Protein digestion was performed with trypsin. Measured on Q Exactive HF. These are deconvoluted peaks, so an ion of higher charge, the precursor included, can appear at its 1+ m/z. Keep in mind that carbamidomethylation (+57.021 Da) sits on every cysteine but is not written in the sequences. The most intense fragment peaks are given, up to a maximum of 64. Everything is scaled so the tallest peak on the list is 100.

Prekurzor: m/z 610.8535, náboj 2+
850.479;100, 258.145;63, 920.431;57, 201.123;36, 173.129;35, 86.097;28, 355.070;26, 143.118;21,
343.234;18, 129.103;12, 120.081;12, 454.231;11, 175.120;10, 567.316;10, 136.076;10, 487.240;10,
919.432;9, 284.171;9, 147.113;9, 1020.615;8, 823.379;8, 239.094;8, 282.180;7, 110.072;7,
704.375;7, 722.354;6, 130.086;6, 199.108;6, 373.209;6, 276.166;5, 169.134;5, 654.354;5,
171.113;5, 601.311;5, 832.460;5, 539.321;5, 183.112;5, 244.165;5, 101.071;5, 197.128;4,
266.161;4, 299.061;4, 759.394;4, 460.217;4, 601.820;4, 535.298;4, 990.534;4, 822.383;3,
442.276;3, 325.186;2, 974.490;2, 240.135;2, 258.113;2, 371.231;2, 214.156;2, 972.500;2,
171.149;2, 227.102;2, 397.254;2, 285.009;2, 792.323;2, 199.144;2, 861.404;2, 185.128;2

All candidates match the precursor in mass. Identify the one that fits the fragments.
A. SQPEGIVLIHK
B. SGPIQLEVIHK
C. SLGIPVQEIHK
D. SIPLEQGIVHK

Choice C, SLGIPVQEIHK.

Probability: 99%
Matched peaks: 850.479 = y7, 258.145 = b3, 201.123 = b2, 173.129 = a2, 86.097 = immonium L/I, 143.118 = LG-CO internal, 343.234 = a4, 129.103 = y1-H2O, 454.231 = PVQE internal, 567.316 = PVQEI internal, 284.171 = y2, 147.113 = y1, 110.072 = immonium H, 704.375 = PVQEIH internal, 130.086 = y1-NH3, 169.134 = PV-CO internal, 654.354 = y5, 171.113 = LG internal, 832.460 = y7-H2O, 183.112 = b2-H2O, 101.071 = immonium Q, 197.128 = PV internal, 266.161 = y2-H2O, 325.186 = PVQ internal, 240.135 = b3-H2O, 371.231 = b4, 397.254 = y3